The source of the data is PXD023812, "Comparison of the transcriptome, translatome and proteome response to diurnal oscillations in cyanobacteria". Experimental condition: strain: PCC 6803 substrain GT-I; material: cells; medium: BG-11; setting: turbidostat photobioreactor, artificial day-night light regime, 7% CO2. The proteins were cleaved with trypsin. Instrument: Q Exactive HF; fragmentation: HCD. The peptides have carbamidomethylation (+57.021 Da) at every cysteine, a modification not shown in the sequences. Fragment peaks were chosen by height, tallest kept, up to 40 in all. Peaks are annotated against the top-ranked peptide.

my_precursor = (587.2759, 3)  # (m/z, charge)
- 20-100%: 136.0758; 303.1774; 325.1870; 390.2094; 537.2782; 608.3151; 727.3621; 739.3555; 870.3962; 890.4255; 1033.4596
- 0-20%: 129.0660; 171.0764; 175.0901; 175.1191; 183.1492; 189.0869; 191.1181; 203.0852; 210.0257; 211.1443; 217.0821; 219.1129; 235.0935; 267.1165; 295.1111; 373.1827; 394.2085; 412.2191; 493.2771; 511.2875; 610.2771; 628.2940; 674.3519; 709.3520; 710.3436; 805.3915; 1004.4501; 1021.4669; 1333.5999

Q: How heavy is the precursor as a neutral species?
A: 1758.806 Da, from (m/z − 1.00728) × 3.

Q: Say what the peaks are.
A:
608.3151 → y6
537.2782 → y5
739.3555 → y7
136.0758 → imm(Y)
390.2094 → y4
1033.4596 → y9
870.3962 → y8
325.1870 → PLN internal
890.4255 → b8
303.1774 → y3
727.3621 → b7
217.0821 → b2
175.1191 → y1
183.1492 → PL-CO internal
412.2191 → PLNS internal
628.2940 → b6
709.3520 → b7-H2O
189.0869 → a2
674.3519 → PLNSVY internal
1021.4669 → b9
211.1443 → PL internal
267.1165 → YM-CO internal
219.1129 → AF internal
511.2875 → PLNSV internal
129.0660 → GA internal
373.1827 → y4-NH3
191.1181 → AF-CO internal
175.0901 → MA-CO internal
295.1111 → YM internal
1333.5999 → y12
203.0852 → MA internal

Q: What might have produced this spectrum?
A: TDPLNSVYMMAFSGAR [almost certain, 99%]

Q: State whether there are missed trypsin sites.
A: No missed sites.